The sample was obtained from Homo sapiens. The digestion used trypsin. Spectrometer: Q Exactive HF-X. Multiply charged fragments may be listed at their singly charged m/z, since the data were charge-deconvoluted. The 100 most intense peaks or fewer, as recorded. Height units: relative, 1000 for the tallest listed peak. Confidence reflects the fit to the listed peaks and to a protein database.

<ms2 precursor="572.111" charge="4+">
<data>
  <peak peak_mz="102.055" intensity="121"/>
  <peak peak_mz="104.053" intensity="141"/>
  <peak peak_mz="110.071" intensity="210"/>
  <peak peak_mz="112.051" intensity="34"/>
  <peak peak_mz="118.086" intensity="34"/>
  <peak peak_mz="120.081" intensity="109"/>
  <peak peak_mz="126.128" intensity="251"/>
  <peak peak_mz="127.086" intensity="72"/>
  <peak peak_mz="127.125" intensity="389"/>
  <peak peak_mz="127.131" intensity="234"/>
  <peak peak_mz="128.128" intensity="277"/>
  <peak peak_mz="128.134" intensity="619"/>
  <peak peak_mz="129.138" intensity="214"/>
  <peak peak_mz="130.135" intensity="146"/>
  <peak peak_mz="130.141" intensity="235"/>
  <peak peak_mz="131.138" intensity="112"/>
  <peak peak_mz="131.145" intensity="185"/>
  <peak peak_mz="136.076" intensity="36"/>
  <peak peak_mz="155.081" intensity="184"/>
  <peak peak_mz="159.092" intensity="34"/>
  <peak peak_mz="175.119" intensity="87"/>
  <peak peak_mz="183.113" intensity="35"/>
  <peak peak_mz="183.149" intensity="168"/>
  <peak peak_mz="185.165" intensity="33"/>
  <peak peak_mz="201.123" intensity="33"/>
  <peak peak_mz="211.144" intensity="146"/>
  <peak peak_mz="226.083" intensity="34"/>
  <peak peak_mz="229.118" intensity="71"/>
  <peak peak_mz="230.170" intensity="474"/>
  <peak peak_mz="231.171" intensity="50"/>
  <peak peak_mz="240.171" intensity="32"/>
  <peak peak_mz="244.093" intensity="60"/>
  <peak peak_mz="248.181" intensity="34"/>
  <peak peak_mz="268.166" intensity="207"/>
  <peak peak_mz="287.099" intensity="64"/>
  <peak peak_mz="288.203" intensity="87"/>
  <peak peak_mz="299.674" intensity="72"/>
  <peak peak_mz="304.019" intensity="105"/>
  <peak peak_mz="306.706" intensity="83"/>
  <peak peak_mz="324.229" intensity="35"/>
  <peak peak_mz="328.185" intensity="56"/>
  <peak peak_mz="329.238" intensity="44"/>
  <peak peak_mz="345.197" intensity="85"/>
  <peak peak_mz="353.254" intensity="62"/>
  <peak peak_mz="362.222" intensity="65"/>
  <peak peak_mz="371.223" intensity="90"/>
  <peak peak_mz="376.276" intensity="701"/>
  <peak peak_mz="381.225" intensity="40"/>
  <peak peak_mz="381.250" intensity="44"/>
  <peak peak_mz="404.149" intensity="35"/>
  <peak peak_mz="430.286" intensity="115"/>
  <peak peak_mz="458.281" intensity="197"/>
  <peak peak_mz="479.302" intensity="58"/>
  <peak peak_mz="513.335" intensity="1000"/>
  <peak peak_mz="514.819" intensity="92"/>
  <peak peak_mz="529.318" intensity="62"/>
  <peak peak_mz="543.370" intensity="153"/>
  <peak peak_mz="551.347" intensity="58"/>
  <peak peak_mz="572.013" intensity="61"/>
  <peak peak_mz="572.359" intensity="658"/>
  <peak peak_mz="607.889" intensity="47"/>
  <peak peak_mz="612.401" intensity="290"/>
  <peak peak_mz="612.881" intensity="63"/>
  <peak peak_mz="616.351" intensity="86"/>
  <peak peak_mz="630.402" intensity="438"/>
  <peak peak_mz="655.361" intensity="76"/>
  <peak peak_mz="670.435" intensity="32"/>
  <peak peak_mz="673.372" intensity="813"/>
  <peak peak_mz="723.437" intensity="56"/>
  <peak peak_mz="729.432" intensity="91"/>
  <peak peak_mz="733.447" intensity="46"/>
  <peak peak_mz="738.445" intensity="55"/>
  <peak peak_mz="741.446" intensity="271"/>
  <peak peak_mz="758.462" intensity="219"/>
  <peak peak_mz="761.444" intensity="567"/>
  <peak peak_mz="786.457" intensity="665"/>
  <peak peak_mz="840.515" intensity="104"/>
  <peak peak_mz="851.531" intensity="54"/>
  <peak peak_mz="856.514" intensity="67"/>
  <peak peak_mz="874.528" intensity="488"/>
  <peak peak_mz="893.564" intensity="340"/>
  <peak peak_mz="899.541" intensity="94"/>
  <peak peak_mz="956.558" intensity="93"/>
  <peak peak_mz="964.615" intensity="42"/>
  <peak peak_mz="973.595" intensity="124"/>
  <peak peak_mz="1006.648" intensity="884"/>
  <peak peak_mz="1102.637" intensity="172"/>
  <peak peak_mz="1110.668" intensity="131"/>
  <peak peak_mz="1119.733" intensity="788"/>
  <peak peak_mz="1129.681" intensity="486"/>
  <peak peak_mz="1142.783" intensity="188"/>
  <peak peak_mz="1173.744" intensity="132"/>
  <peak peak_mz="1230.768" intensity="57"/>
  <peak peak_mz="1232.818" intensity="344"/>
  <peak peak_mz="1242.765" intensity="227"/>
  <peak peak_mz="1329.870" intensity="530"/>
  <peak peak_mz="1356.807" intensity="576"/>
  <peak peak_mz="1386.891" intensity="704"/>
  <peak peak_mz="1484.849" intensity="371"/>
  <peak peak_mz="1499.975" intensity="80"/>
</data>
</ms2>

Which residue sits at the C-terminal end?
Lysine, symbol K.

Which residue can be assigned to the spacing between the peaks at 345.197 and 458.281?
The two peaks differ by 113.084; this matches leucine or isoleucine (L/I), residue mass 113.084.

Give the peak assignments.
376.276 -> y1 +K(tmt), 893.564 -> y3 +C(cam)K(tmt), 1006.648 -> y4 +I, 1119.733 -> y5 +I, 1232.818 -> y6 +L, 1329.870 -> y7 +P, 1386.891 -> y8 +G, 1499.975 -> y9 +I, 345.197 -> b1 +(tmt)-D, 458.281 -> b2 +I, 529.318 -> b3 +A, 616.351 -> b4 +S, 673.372 -> b5 +G, 786.457 -> b6 +L, 899.541 -> b7 +I, 956.558 -> b8 +G, 655.361 -> b5-18, 430.286 -> a2, 758.462 -> a6, 268.166 -> internal-IGP, 324.229 -> internal-PLI, 381.250 -> internal-LIGP, 230.170 -> whole tag, 126.128 -> reporter, 127.125 -> reporter, 127.131 -> reporter, 128.128 -> reporter, 128.134 -> reporter, 129.138 -> reporter, 130.135 -> reporter, 130.141 -> reporter, 131.138 -> reporter, 131.145 -> reporter, 231.171 -> whole tag isotope

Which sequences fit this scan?
(tmt)-DIASGLIGPLIIC(cam)K(tmt)K(tmt), probability 0.99

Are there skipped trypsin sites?
1 missed, following K14.

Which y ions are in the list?
y1, y3, y4, y5, y6, y7, y8 and y9.

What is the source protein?
Ceruloplasmin (CP, P00450), residues 188 to 202.

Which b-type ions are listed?
b1, b2, b3, b4, b5, b6, b7 and b8.